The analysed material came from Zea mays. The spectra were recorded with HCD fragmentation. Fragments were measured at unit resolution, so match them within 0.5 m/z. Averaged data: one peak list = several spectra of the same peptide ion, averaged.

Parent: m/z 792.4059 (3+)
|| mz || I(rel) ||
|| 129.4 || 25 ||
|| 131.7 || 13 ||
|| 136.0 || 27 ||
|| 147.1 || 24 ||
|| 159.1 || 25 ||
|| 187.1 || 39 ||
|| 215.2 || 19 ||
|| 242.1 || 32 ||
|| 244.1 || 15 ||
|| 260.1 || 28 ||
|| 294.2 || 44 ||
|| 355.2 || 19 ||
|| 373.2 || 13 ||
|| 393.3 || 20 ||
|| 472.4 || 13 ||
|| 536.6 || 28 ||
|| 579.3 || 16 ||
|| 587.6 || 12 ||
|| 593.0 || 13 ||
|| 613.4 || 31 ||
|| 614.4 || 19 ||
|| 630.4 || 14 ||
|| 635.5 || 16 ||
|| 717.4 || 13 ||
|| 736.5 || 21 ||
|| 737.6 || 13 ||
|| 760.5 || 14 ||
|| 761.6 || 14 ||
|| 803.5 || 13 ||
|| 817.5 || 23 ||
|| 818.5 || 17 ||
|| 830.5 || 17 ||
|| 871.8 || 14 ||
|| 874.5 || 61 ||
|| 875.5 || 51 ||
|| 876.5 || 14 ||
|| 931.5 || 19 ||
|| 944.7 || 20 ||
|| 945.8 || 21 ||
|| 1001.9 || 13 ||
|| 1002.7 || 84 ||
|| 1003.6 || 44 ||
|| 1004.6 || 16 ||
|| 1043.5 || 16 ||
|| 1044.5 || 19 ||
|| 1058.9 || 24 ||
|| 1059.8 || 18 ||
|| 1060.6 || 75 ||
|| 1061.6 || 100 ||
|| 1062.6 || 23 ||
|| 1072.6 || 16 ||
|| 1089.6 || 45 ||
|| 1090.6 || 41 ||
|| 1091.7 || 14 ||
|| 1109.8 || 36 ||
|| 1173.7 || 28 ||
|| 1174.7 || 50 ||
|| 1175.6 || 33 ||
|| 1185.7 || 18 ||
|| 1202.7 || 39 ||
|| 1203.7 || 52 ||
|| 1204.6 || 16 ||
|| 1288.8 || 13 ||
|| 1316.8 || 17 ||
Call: SATLNFRPDSILGEGGFGYVFK (confident)
Molecular formula: C110H163N27O32
Monoisotopic mass: 2374.1957 Da
Explained intensity: 47%
Cleavages seen: 15 of 21
Order not fixed by the main ion series: S1-A2, R7-S10, G13-E14, G18-Y19
Interpreted peaks:
147.1: y1
294.2: y2
393.3: y3
613.4: y5
760.5: y6
817.5: y7
874.5: y8
1060.6: y10
1173.7: y11
587.6: y11²⁺
871.8: y16²⁺
630.4: y17³⁺
1058.9: y19²⁺
159.1: b2
260.1: b3
373.2: b4
187.1: b4²⁺
1089.6: b10
1202.7: b11
242.1: b3-H2O
355.2: b4-H2O
1072.6: b10-NH3
1185.7: b11-NH3
593.0: b11-H2O²⁺
1061.6: a10
136.0: imm. Y